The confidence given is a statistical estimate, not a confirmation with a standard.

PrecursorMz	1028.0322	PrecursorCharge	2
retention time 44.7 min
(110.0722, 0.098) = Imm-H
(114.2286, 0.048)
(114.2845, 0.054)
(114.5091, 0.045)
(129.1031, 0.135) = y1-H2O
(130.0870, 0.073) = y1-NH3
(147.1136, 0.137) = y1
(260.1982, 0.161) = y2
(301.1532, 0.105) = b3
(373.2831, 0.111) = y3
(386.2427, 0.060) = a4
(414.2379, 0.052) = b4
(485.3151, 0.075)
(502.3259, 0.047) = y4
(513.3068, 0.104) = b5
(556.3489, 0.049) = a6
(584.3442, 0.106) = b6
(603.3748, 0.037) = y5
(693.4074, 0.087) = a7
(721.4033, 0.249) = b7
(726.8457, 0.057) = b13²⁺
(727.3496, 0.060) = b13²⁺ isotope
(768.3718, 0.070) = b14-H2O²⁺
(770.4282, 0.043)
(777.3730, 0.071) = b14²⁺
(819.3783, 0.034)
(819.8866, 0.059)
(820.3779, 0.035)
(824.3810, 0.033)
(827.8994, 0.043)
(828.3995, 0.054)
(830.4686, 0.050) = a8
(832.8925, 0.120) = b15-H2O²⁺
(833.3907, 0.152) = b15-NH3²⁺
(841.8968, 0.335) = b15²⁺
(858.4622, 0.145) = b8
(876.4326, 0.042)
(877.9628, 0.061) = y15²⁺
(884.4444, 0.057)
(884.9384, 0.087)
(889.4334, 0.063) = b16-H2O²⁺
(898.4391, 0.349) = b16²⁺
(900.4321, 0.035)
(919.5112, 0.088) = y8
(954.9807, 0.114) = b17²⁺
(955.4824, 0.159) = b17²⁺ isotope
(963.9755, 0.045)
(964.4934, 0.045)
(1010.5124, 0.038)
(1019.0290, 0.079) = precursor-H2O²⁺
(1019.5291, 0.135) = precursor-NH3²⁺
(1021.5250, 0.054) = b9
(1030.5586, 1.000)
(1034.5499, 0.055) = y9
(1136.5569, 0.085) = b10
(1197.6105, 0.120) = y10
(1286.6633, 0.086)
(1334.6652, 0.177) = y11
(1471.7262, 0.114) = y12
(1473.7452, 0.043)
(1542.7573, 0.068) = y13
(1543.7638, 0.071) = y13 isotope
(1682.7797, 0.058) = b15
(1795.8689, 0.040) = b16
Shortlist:
1. KGDIVAHHYDTTNTELIK	high, 99%
PTMs: none
Precursor mass error: +3.2 ppm
Share of listed intensity explained: 69%
Cleavages seen: 13 of 17
Observed mass: 2054.050 Da
Stretches of unproven order: K1-D3, T11-N13

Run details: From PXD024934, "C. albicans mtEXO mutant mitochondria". The sample analysed here came from Candida albicans. Sample details: material: isolated mitochondria; extract: FASP trypsin digest. Cleaved with trypsin. Spectra from LTQ Orbitrap Elite, fragmentation method HCD.